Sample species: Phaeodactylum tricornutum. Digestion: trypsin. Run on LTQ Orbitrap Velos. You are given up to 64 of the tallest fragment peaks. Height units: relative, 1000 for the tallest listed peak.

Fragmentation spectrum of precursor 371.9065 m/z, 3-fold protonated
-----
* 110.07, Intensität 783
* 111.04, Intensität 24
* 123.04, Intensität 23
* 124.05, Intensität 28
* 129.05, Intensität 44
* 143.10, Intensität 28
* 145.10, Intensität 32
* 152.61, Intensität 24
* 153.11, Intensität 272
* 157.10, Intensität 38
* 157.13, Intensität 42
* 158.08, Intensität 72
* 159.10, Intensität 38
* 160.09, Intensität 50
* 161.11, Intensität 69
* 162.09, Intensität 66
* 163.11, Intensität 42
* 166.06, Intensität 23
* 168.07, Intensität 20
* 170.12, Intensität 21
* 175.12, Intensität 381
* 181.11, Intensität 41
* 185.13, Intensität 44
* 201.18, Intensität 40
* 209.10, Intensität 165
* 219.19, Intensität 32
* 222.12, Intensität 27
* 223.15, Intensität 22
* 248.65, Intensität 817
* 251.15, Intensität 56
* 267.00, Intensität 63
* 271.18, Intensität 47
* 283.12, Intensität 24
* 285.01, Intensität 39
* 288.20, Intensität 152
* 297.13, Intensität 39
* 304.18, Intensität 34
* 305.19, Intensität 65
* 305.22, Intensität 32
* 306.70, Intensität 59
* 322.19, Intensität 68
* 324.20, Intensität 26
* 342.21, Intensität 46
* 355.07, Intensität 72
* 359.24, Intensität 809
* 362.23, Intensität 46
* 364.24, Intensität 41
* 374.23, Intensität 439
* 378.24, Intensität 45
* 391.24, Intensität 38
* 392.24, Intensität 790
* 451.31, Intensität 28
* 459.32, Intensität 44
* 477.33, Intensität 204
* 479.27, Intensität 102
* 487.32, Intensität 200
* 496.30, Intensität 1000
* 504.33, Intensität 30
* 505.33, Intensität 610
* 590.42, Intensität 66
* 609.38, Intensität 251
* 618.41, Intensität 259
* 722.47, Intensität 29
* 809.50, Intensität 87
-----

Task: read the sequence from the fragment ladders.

The precursor appears at m/z 371.9065 with charge 3+; its neutral mass is 1112.698 Da.

y ions: C-terminus first, starting mass water plus a proton (19.018):
y1 175.12: +156.10 = R
y2 288.20: +113.08 = L/I
y3 359.24: +71.04 = A
y4 496.30: +137.06 = H
y5 609.38: +113.08 = L/I
y6 722.47: +113.09 = L/I
MH+ exceeds the last y ion by 391.23, corresponding to S with the terminal +304.21

From a start of one proton (1.007), the b ions read from the N-terminal end:
b1 392.24: +391.23 = S with the terminal +304.21
b2 505.33: +113.09 = L/I
b3 618.41: +113.08 = L/I

The assignment is (itraq8)-SLLHALR, and calculation gives its mass as 1112.697 Da. The masses do not tell L from I, so that choice is not read from the ladders.

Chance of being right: 99%
Assignments: 175.12 is y1; 288.20 is y2; 359.24 is y3; 496.30 is y4; 248.65 is y4 2+; 609.38 is y5; 305.19 is y5 2+; 722.47 is y6; 392.24 is b1; 505.33 is b2; 618.41 is b3; 378.24 is b4 2+; 271.18 is y2-NH3; 342.21 is y3-NH3; 479.27 is y4-NH3; 487.32 is b2-H2O; 364.24 is a1; 477.33 is a2; 590.42 is a3; 157.13 is internal-AL-CO; 181.11 is internal-HA-CO; 185.13 is internal-AL; 209.10 is internal-HA; 223.15 is internal-LH-CO; 251.15 is internal-LH; 322.19 is internal-LHA; 110.07 is immonium H